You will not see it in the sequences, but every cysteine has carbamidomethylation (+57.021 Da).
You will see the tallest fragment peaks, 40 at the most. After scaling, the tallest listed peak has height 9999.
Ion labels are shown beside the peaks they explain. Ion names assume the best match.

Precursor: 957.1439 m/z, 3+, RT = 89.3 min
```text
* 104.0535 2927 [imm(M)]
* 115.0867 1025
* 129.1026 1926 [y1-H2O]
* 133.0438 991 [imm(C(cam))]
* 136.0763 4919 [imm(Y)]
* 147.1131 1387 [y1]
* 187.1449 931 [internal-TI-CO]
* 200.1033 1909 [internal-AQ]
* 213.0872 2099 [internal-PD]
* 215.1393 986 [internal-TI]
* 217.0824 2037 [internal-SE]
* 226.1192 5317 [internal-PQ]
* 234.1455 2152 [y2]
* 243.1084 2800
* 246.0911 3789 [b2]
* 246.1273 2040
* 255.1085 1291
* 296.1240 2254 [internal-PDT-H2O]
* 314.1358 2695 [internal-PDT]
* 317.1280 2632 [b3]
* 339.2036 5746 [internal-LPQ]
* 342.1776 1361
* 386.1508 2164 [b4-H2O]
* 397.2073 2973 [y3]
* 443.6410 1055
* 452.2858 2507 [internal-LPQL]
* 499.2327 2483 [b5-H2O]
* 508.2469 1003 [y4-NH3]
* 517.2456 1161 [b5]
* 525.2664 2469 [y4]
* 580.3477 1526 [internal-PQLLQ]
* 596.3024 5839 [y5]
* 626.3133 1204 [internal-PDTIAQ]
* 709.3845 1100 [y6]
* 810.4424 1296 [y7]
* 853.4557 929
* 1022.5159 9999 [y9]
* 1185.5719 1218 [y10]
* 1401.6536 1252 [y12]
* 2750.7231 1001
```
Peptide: MNASLPQLLQCIVSEYPDTIAQYSK
Posterior probability: 99%
Molecular formula: C126H201N31O41S2; Precursor mass error: +2.1 ppm; Matched intensity: 88%; Bond coverage: 13 of 24

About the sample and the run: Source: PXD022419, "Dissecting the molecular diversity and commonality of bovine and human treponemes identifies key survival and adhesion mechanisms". Recorded for this sample: material: cell pellet. The peptides come from proteins digested with trypsin. The mass spectrometer used for acquisition was Q Exactive.